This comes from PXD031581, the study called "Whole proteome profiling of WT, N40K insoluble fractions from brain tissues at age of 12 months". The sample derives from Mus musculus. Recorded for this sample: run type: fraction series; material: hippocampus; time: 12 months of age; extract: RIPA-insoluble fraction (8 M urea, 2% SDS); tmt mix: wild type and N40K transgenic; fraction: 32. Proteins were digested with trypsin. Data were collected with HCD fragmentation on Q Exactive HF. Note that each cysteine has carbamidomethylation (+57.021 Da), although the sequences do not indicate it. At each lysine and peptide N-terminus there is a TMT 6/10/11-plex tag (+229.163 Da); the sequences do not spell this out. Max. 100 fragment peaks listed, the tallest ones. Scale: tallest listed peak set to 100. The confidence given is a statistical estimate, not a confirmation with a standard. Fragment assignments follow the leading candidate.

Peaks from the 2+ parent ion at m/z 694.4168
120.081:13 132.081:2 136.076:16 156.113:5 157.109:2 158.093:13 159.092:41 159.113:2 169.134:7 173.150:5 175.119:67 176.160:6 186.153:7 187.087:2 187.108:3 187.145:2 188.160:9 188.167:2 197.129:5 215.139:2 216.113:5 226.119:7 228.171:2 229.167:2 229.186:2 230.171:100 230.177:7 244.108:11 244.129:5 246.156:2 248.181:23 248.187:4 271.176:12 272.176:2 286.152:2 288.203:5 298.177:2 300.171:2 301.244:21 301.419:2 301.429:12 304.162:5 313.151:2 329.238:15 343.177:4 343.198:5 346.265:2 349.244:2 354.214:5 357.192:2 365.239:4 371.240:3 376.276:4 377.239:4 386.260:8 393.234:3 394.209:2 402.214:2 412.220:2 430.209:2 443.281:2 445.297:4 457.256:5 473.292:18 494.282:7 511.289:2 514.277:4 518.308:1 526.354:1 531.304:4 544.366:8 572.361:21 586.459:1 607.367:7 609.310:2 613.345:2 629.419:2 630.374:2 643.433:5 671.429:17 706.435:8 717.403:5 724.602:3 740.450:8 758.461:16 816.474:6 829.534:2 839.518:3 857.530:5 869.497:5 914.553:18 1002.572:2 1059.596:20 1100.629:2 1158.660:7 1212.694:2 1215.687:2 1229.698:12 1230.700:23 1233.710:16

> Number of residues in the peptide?
Number of residues: 11.

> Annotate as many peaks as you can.
mz,ion
175.12,y1
288.20,y2
531.30,y4
630.37,y5
717.40,y6
816.47,y7
1002.57,y9
1059.60,y10
329.24,b1
386.26,b2
473.29,b3
572.36,b4
671.43,b5
758.46,b6
857.53,b7
914.55,b8
1100.63,b9
157.11,y1-H2O
158.09,y1-NH3
271.18,y2-NH3
457.26,y3-NH3
514.28,y4-NH3
613.35,y5-NH3
740.45,b6-H2O
839.52,b7-H2O
301.24,a1
445.30,a3
544.37,a4
643.43,a5
829.53,a7
159.11,internal SV-CO
187.11,internal SV
216.11,internal GW-CO
226.12,internal GSV-H2O
244.11,internal GW
244.13,internal GSV
272.18,internal WL-CO
300.17,internal WL
343.18,internal VGW
343.20,internal GSVV
357.19,internal GWL
430.21,internal SVGW
159.09,imm(W)
230.17,tag ion

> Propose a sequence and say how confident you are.
VGSVVSVGWLR (prob. 0.99)

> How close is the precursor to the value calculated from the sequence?
That is an error of +0.3 ppm, since the calculated m/z is 694.4166.

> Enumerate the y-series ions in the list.
y1, y2, y4, y5, y6, y7, y9 and y10.

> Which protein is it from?
Sodium-dependent phosphate transporter 1 (Slc20a1, Q61609), residues 629 to 639.